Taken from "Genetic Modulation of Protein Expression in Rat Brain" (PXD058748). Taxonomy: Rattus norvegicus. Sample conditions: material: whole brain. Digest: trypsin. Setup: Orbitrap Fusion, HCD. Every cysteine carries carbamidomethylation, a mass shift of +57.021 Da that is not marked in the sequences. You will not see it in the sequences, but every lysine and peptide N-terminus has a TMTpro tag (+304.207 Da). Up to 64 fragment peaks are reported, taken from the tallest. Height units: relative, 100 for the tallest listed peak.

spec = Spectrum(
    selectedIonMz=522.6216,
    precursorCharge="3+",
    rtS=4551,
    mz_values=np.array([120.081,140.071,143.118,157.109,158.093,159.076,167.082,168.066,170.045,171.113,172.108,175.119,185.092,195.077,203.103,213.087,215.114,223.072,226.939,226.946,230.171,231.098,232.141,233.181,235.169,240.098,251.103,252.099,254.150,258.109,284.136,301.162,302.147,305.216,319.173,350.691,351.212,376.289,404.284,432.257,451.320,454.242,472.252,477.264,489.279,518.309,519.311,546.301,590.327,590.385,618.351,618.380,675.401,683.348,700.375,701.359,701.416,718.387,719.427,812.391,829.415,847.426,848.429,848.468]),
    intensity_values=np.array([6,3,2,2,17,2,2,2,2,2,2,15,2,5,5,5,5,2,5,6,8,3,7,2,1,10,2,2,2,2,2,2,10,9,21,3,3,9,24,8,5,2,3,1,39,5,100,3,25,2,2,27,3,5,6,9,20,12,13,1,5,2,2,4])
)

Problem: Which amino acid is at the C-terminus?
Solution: Arginine [R].

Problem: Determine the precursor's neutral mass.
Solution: 1564.843 Da, obtained as 3 × (m/z − 1.00728).

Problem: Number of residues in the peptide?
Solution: 12 residues long.

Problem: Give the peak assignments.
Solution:
ion	m/z
y1	175.12
y2	232.14
y3	319.17
y4	432.26
y5	489.28
y6	590.33
y7	718.39
y8	847.43
b1	404.28
b2	519.31
b3	618.38
b4	719.43
b5	848.47
y1-H2O	157.11
y1-NH3	158.09
y2-NH3	215.11
y3-H2O	301.16
y3-NH3	302.15
y5-NH3	472.25
y7-H2O	700.38
y7-NH3	701.36
y7-H2O²⁺	350.69
y8-H2O	829.42
b4-H2O	701.42
a1	376.29
a3	590.39
int(GL-CO)	143.12
int(TG)	159.08
int(GL)	171.11
int(TE-CO)	203.10
int(TE-H2O)	213.09
int(TE)	231.10
int(EQ-H2O)	240.10
int(EQ)	258.11
cleaved tag	305.22
y8 isotope	848.43

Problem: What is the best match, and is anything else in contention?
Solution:
1) VDVTEQTGLSGR (99%)